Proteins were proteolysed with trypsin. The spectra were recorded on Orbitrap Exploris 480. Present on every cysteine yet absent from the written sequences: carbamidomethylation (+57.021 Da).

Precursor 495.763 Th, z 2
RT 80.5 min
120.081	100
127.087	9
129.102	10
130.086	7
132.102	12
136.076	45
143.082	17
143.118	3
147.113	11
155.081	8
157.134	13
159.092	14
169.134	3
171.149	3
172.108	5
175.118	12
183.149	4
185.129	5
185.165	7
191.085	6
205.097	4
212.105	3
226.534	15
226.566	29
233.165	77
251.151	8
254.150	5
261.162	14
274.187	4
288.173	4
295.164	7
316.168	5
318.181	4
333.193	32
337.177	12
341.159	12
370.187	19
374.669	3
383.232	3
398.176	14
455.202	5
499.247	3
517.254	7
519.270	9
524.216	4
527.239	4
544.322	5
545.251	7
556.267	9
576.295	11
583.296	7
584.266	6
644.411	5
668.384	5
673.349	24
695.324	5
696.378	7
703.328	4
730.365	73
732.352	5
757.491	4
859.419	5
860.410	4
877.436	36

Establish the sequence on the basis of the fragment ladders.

Precursor: m/z 495.763; charge: 2+; neutral mass: 989.511 Da.

Start at 19.018 (water plus a proton) and follow the y series from the C-terminus:
y1 147.113: +128.095 = K
y2 333.193: +186.080 = W
y3 519.270: +186.077 = W
y4 576.295: +57.025 = G
y5 673.349: +97.054 = P
y6 730.365: +57.016 = G
y7 877.436: +147.071 = F
Mass difference, last y ion to MH+: 113.08 = L/I

b series, N-terminal end first, starting from the mass of a proton (1.007):
b2 261.162: +260.155 = a gap, perhaps F + L/I
b3 318.181: +57.019 = G

This spectrum was matched to IFGPGWWK, which has a computed mass of 989.512 Da. Telling L from I takes more than these masses.

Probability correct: 0.99
Identified fragments: {"y1 +K": 147.113, "y2 +W": 333.193, "y3 +W": 519.270, "y4 +G": 576.295, "y5 +P": 673.349, "y5++": 337.177, "y6 +G": 730.365, "y7 +F": 877.436, "b2 +IF": 261.162, "b3 +G": 318.181, "y1-H2O": 129.102, "y1-NH3": 130.086, "y2-NH3": 316.168, "y7-NH3": 860.410, "a2": 233.165, "int GP-CO": 127.087, "int GP": 155.081, "int FG": 205.097, "int GPG": 212.105, "int PGW": 341.159, "int PGWW": 527.239, "F immonium": 120.081, "W immonium": 159.092}